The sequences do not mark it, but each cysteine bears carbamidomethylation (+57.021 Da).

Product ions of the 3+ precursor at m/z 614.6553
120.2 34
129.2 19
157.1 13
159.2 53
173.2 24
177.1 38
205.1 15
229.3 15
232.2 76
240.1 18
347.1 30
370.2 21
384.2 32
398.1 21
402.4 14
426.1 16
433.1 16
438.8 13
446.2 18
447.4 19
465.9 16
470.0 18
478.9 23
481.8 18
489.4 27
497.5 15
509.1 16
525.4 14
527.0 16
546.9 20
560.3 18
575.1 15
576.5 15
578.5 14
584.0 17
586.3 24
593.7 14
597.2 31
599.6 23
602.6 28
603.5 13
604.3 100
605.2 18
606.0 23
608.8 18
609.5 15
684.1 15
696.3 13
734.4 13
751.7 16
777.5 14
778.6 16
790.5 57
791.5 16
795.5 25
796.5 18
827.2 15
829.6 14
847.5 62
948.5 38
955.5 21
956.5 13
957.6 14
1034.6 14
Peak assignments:
129.2	b2²⁺
157.1	y1-H2O
159.2	W immonium
232.2	y2
240.1	b2-NH3
347.1	y3
370.2	b3
446.2	y4
489.4	b10-H2O²⁺
527.0	b11²⁺
586.3	y6-H2O
602.6	y12²⁺
604.3	y6
605.2	y6+i
608.8	prec-H2O³⁺
696.3	b7
777.5	b8-H2O
790.5	y7
791.5	y7+i
795.5	b8
847.5	y8
948.5	y9
Top hit: QKIPGDGVVTGWGTVN[Deamidated]GR - 0.99
Modified residues: deamidation on N16 | Calculated monoisotopic mass: 1840.9432 Da | Explained intensity: 48% | Cleavages seen: 12 of 17 | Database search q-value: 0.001 | Residues whose order the peaks leave open: Q1-K2, P4-D6, G13-T14, G17-R18

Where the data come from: The biological material was derived from Methylorubrum extorquens PA1. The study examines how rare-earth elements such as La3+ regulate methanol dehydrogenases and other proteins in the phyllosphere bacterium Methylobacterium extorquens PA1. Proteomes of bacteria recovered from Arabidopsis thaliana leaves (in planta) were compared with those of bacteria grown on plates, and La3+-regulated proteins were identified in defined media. The sample: strain: PA1; material: bacterial cells; setting: in planta (Arabidopsis thaliana phyllosphere). Protein digestion was performed with trypsin. Which instrument and fragmentation? Orbitrap Fusion and HCD. Fragment m/z values are accurate only to about 0.5.